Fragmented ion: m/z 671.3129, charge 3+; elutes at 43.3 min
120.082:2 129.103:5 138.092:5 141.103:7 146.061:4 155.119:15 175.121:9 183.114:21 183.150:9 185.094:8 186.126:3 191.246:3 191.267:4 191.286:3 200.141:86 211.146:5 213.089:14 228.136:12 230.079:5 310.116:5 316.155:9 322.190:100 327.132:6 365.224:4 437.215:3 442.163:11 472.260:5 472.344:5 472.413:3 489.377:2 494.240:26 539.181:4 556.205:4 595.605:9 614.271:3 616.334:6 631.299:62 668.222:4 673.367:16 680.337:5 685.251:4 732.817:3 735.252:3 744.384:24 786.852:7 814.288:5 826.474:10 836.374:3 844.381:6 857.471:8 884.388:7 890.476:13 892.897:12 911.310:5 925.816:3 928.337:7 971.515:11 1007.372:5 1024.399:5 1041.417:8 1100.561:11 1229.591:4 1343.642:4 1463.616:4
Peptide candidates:
1) NLPDNDNEENLIHGDFR (99%)
Mods: none
Molecular formula: C84H126N26O32
Calculated mass: 2010.9031 Da
Precursor mass error: +6.8 ppm
Matched intensity: 73%
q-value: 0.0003
Protein: Acyl-CoA dehydrogenase family member 11 (ACAD11, Q709F0)
Location: 208-224
Organism: Homo sapiens
Measured neutral mass: 2010.917 Da
Peak annotations:
120.082	imm(F)
175.121	y1
183.150	LP-CO internal
185.094	PD-CO internal
200.141	a2
211.146	LP internal
213.089	PD internal
228.136	b2
230.079	DN internal
310.116	HGD internal
316.155	y5²⁺
322.190	y2
327.132	PDN internal
437.215	y3
442.163	PDND internal
494.240	y4
556.205	PDNDN internal
595.605	y15³⁺
614.271	y5-NH3
631.299	y5
685.251	PDNDNE internal
744.384	y6
786.852	y13²⁺
844.381	y14²⁺
857.471	y7
884.388	y15-NH3²⁺
892.897	y15²⁺
971.515	y8
1024.399	b9-NH3
1041.417	b9
1100.561	y9
1229.591	y10
1343.642	y11

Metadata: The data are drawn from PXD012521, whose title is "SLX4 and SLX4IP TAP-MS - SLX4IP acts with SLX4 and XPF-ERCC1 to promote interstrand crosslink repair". Species of origin: Homo sapiens. Conditions of this sample: strain: HEK293T; material: cells; treatment: mitomycin C; dose: 100 ng/ml; time: 24 h; extract: tandem affinity purification (streptavidin and S-protein beads). Cleaved with trypsin. Instrument and fragmentation method: Q Exactive, HCD.